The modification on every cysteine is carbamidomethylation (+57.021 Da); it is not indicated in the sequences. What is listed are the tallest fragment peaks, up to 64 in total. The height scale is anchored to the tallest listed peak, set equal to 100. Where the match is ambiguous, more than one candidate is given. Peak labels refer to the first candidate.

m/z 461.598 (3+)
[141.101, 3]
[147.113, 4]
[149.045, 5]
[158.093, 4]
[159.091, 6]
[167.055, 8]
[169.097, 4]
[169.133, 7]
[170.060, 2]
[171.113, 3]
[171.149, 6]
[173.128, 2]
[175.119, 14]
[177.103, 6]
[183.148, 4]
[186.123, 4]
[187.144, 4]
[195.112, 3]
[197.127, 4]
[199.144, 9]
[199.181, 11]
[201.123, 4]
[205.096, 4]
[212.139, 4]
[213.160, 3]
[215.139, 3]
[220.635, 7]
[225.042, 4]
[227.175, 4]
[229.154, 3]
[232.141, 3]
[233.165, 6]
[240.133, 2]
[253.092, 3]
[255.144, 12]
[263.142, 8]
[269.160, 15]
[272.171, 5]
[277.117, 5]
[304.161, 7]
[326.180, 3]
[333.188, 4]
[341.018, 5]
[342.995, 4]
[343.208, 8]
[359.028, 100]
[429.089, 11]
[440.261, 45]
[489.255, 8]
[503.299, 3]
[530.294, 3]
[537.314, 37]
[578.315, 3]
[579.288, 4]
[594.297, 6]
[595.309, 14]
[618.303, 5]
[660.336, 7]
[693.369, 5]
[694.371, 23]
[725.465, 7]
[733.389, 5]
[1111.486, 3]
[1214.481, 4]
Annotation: y1 = 175.119, y2 = 272.171, y3 = 343.208, y4 = 440.261, y4++ = 220.635, y5 = 537.314, y5++ = 269.160, b2 = 186.123, b3 = 333.188, b7 = 733.389, y1-NH3 = 158.093, y2-NH3 = 255.144, y3-NH3 = 326.180, b2-NH3 = 169.097
Assignment: GKFELTGIPPAPR (confidence 99%)
Mods: none
Calculated mass: 1381.7718 Da
Backbone bonds with an ion: 8 of 12
Neutral mass: 1381.772 Da
Residues whose order the peaks leave open: G1-K2, E4-G7

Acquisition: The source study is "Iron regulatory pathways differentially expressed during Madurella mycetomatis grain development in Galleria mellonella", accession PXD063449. Taxonomy: Madurella mycetomatis. Sample details: strain: MM55; material: mycelia; treatment: iron limitation; time: 7 days; medium: iron-deplete yeast nitrogen base with glucose and glutamine, pH 6.5; extract: SDS lysate, FASP tryptic digest. The proteins underwent trypsin digestion. Fragmentation was carried out by HCD, with Q Exactive as the instrument.